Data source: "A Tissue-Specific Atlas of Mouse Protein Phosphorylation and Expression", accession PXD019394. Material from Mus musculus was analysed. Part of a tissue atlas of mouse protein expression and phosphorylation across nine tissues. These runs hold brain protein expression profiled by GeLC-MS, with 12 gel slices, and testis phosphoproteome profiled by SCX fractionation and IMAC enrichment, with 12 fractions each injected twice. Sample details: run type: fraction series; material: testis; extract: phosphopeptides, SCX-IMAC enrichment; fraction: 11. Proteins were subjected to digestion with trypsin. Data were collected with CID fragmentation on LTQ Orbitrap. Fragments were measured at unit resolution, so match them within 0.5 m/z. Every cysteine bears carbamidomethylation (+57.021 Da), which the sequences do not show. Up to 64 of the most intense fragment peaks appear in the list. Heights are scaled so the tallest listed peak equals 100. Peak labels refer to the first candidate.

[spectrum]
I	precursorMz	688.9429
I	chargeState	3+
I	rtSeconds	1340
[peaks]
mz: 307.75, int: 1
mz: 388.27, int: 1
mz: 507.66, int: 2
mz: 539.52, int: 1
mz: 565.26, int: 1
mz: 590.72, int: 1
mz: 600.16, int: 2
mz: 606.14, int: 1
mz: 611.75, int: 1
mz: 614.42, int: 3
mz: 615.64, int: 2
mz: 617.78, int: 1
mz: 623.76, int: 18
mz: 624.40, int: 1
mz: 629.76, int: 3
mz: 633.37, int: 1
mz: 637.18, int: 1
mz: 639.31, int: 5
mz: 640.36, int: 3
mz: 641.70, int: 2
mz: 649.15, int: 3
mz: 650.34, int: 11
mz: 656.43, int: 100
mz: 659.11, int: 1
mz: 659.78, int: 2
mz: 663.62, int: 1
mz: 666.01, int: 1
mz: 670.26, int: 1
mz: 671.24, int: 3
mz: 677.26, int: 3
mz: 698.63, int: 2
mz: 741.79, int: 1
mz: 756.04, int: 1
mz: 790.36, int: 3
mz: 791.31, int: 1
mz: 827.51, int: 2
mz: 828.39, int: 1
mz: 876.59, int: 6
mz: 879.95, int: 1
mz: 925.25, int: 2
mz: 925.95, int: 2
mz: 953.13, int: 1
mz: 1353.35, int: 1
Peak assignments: 507.66 (y9^2), 614.42 (y5), 656.43 (precursor-H3PO4^3), 671.24 (b7-H3PO4), 677.26 (b13-H3PO4^2), 876.59 (y16-H3PO4^2), 925.25 (y16^2)
Peptide call: SKGDS[+79.9663]DVS[+79.9663]DEEAAPQNKK
Confidence: 0.98
Lower-ranked matches: none
Molecular formula: C76H127N23O40P2
Calculated mass: 2063.8086 Da
Precursor error: -0.8 ppm
Intensity explained: 59%
Bond coverage: 3 of 17
Protein match: Zinc finger CCCH domain-containing protein 13 (Zc3h13, E9Q784)
Protein positions: 1086-1103
Taxon: Mus musculus
Residues whose order the peaks leave open: S1-K2, G3-D9, E10-A13, P14-K18